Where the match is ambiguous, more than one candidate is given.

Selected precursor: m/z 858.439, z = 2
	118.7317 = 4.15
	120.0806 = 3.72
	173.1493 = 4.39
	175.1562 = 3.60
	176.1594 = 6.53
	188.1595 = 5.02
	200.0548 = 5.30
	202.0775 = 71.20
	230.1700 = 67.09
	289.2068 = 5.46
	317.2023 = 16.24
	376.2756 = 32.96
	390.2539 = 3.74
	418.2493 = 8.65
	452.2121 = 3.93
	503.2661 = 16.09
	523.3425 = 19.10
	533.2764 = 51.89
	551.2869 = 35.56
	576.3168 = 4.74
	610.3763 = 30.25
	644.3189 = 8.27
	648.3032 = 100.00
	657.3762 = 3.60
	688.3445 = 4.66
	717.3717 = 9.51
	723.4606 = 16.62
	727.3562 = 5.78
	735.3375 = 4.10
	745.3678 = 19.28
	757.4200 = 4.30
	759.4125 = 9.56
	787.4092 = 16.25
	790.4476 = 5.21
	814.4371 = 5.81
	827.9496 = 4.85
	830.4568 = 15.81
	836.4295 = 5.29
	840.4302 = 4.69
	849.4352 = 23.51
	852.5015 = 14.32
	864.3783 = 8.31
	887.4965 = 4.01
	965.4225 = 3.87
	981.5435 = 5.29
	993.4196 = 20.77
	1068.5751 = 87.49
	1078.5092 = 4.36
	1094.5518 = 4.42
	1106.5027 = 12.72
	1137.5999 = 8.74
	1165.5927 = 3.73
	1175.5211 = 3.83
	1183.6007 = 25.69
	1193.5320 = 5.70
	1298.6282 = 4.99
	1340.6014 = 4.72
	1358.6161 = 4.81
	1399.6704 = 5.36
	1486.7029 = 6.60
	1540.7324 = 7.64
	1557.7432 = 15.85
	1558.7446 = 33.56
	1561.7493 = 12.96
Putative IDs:
1. (tmt)-STDN(deam)SEEISFK(tmt), firm
Mods: a TMT 6/10/11-plex tag on the N-terminus, deamidation on N4 and a TMT 6/10/11-plex tag on K11; Theoretical neutral mass: 1714.8667 Da; Explained intensity: 61%; Measured neutral mass: 1714.863 Da; Residues whose order the peaks leave open: none
Labelled peaks: 648.3032 = b(4), 1068.5751 = y(7), 230.1700 = intact tag, 533.2764 = b(3), 376.2756 = y(1), 610.3763 = y(3), 1183.6007 = y(8), 849.4352 = precursor-H2O++, 993.4196 = b(7), 523.3425 = y(2), 723.4606 = y(4), 317.2023 = b(1), 852.5015 = y(5), 1106.5027 = b(8), 418.2493 = b(2), 864.3783 = b(6), 1193.5320 = b(9), 289.2068 = a(1), 1399.6704 = y(10), 981.5435 = y(6), 1298.6282 = y(9), 1340.6014 = b(10), 1078.5092 = a(8), 735.3375 = b(5), 965.4225 = a(7), 1175.5211 = b(9)-H2O, 390.2539 = a(2), 1165.5927 = y(8)-H2O, 120.0806 = imm F

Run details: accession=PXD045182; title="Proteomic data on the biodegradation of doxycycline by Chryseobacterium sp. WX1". The sample under study is from Chryseobacterium sp. P567. Experimental condition: strain: WX1; material: cells; time: 24 h; medium: doxycycline degradation medium. Proteins were cut into peptides with trypsin. Instrument and fragmentation method: Orbitrap Exploris 480, HCD.